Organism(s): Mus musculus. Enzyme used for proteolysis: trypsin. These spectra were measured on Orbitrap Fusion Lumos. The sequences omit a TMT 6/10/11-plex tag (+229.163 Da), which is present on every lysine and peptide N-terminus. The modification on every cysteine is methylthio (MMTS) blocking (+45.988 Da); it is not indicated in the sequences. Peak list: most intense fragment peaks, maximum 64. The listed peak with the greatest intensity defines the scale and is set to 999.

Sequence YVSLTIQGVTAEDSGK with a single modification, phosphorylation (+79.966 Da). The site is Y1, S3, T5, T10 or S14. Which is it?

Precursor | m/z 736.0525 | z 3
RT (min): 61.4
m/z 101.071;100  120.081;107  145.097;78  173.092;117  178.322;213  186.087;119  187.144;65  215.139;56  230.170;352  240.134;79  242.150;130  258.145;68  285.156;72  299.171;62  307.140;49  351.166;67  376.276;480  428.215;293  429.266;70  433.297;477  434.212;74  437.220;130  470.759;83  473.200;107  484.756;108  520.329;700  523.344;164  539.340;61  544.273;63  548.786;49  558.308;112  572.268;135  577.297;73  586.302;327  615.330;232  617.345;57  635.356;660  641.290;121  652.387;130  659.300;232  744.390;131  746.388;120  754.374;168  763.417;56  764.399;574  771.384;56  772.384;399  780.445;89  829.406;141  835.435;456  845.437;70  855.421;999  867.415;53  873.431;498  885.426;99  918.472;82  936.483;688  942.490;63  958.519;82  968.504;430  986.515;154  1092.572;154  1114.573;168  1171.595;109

The site turns out to be Y1: Y(ph)VSLTIQGVTAEDSGK. The site that agrees with b1 at 473.200 and b2 at 572.268 is Y1 and not S3. Y1 fits b2 at 572.268, b3 at 659.300 and b4 at 772.384; the alternative, T5, fails to. Placement on Y1 fits b4 at 772.384, b5 at 873.431 and y7 at 936.483; placement on T10 does not.

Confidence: high
Marked peaks: y1 at 376.276; y2 at 433.297; y3 at 520.329; y4 at 635.356; y5 at 764.399; y6 at 835.435; y7 at 936.483; y9 at 1092.572; b1 at 473.200; b2 at 572.268; b3 at 659.300; b4 at 772.384; b5 at 873.431; b6 at 986.515; b7 at 1114.573; b8 at 1171.595; y4-H2O at 617.345; y5-H2O at 746.388; y7-H2O at 918.472; b3-H2O at 641.290; b4-H2O at 754.374; b5-H2O at 855.421; b6-H2O at 968.504; a2 at 544.273; a4 at 744.390; a5 at 845.437; a6 at 958.519; int TA-CO at 145.097; int TA at 173.092; int QG at 186.087; int LT-CO at 187.144; int LT at 215.139; int GVT-H2O at 240.134; int IQ at 242.150; int GVT at 258.145; int QGV at 285.156; int IQG at 299.171; Imm-Q at 101.071; cleaved tag at 230.170